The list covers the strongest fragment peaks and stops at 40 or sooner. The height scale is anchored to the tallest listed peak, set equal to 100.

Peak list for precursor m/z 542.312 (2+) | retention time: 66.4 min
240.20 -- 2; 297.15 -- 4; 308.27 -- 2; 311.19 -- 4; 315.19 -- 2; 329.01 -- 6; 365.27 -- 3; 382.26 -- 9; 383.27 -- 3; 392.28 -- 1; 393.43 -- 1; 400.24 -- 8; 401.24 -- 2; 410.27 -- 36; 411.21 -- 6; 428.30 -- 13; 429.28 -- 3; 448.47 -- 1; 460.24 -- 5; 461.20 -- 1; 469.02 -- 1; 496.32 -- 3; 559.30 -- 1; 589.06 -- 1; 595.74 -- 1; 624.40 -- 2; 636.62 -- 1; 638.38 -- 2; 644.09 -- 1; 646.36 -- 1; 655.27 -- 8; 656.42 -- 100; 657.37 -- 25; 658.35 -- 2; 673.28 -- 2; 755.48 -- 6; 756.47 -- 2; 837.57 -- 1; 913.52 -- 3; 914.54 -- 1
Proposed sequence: GIGTVPVGRVE
How sure: 99%
Could also be: none
Formula: C47H82N14O15 | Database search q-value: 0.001 | Neutral mass: 1082.609 Da
Marked peaks: y4 (460.24), y6 (656.42), y7 (755.48), y9 (913.52), b5 (428.30), b7 (624.40), b4-H2O (311.19), b5-H2O (410.27), a5 (400.24), b5-H2O isotope (411.21), b5 isotope (429.28), y4 isotope (461.20), y6 isotope (657.37), y7 isotope (756.47), y9 isotope (914.54)

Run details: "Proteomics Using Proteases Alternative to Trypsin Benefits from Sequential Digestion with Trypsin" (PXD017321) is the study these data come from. Species of origin: Schizosaccharomyces pombe OY26. Note that the data were acquired on LTQ Orbitrap Elite with CID fragmentation. Low-resolution MS/MS; allow 0.5 m/z on fragment masses.